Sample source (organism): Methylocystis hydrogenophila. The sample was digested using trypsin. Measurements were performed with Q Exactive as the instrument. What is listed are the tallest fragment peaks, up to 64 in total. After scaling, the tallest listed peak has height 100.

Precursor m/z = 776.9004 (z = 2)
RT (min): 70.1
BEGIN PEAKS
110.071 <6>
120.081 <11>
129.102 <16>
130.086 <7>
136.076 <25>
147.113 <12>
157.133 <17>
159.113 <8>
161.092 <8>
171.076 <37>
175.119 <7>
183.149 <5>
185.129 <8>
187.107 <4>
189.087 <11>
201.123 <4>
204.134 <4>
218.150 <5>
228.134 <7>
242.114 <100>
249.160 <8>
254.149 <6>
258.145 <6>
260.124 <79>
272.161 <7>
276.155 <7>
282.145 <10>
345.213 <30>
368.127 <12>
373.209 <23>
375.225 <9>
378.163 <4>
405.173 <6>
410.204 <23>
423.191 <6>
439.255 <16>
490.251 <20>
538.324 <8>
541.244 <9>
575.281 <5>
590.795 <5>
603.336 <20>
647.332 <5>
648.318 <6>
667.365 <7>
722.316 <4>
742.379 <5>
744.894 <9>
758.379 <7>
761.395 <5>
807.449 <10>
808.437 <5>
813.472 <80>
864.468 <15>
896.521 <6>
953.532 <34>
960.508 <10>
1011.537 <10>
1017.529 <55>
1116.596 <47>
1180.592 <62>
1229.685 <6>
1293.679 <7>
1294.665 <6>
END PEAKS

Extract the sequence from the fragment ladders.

In neutral form, the 2+ precursor at m/z 776.9004 has a mass of 1551.786 Da.

The y series is read from the C-terminus and starts from water plus a proton (19.018):
y1 147.113: +128.095 = K
y2 276.155: +129.042 = E
y3 375.225: +99.070 = V
y4 490.251: +115.026 = D
y5 603.336: +113.085 = L/I
y7 813.472: +210.136 = perhaps L/I + P (order unknown)
y8 960.508: +147.036 = M(+15.99)
y9 1017.529: +57.021 = G
y10 1180.592: +163.063 = Y
y11 1293.679: +113.087 = L/I
Gap from the last y ion to MH+: 259.11 = perhaps C(+57.02) + V, or M + Q (order unknown)

b series from the N-terminal end, starting value H+ (1.007):
b2 189.087: +188.080 = perhaps G + M, or S + T (order unknown)
b3 260.124: +71.037 = A
b4 373.209: +113.085 = L/I

What the steps support is [gap 188.080]ALYGM[Oxidation][gap 210.136]LDVEK; they leave the rest open. Any L could be I.

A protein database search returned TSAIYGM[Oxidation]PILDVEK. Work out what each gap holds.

TS weighs 188.080, for the gap of 188.080.
PI weighs 210.137, for the gap of 210.136.
The whole peptide comes to 1551.785 Da, against 1551.786 measured.

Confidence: very high
Annotation:
y1-H2O: 129.102
y1-NH3: 130.086
imm Y: 136.076
y1: 147.113
int. AI-CO: 157.133
a2: 161.092
b2-H2O: 171.076
int. AI: 185.129
b2: 189.087
b3-H2O: 242.114
int. SAI-H2O: 254.149
y2-H2O: 258.145
b3: 260.124
int. SAI: 272.161
y2: 276.155
a4: 345.213
int. YGM[Oxidation]: 368.127
b4: 373.209
y3: 375.225
int. PILD: 439.255
y4: 490.251
int. PILDV: 538.324
b6-H2O: 575.281
y10 2+: 590.795
y5: 603.336
int. PILDVE: 667.365
b7-H2O: 722.316
y7: 813.472
y9-CH4SO: 953.532
y8: 960.508
y9: 1017.529
y10-CH4SO: 1116.596
y10: 1180.592
y11-CH4SO: 1229.685
y11: 1293.679